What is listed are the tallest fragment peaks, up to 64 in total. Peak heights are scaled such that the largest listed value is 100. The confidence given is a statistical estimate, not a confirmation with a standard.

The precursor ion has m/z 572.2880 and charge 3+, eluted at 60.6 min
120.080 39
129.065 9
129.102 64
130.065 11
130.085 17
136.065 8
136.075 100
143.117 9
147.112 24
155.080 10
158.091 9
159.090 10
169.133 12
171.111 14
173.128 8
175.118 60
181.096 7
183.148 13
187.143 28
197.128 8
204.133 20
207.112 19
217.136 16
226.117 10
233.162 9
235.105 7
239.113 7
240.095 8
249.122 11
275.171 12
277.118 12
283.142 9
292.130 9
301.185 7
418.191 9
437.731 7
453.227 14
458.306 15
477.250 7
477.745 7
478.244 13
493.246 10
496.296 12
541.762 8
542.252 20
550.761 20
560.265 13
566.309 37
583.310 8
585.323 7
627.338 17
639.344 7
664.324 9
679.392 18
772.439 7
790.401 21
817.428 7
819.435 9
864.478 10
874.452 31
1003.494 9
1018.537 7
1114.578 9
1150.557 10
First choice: KNDTTYQNAIIMFR [strong]
PTMs: none
Elemental formula: C75H119N21O23S
Calculated monoisotopic mass: 1713.8508 Da
Explained intensity: 33%
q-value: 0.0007
From protein: GCN5-related N-acetyltransferase (NITMOv2_0791, A0A0K2G8C5)
Matched peaks: imm F (120.080), imm Y (136.075), y1-NH3 (158.091), y1 (175.118), b2-NH3 (226.117), y3 (453.227), b5-H2O (542.252), b5 (560.265), y4 (566.309), y5 (679.392), y7 (864.478)
Likely interfering peptide: AYGLYFEPLNC(cam)SKR, charge 3, m/z 573.28; its peaks: b2 (235.105), b3 (292.130), y7 (874.452), y8 (1003.494), y9 (1150.557)

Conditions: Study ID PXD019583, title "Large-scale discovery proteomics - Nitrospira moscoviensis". Sample from Nitrospira moscoviensis. Sample details: run type: fraction series; strain: M-1; genome: NZ_CP011801.1; material: cells; medium: NOB mineral salts medium with nitrite; setting: membrane bioreactor, steady state; extract: soluble protein fraction, high pH reversed-phase fractionated; fraction: high pH fraction 6. Protease for the digest: trypsin. Spectra from Q Exactive.